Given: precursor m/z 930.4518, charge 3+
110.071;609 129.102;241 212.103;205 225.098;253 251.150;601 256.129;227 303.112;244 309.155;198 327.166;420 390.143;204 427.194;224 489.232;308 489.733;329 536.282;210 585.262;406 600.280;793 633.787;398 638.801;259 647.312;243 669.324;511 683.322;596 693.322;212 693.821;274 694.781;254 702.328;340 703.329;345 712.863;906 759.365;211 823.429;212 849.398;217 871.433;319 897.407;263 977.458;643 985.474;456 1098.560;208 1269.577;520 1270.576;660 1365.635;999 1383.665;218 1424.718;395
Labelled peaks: 110.071 (imm(H)), 225.098 (int(SH)), 251.150 (b2), 256.129 (int(PGT)), 303.112 (y2), 327.166 (int(PGTA)), 390.143 (y3), 536.282 (y5-64), 585.262 (b10^2), 600.280 (y5), 633.787 (b11^2), 683.322 (b12^2), 712.863 (y14^2), 871.433 (y8), 897.407 (b7), 985.474 (y9), 1098.560 (y10), 1365.635 (b12), 1424.718 (y14)
Putative peptide: LHMSQHYQSGPVPGTAINGTLPLSHM[Oxidation] (0.90)
Calculated mass: 2788.3425 Da
Bonds covered: 11 of 25
Species: Homo sapiens
Measured neutral mass: 2788.334 Da

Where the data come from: Species: Homo sapiens. Recorded for this sample: method: strong cation exchange fractionation; extract: strong cation exchange peptide fraction; fraction: SCX fraction X. For these spectra the fragmentation method was HCD.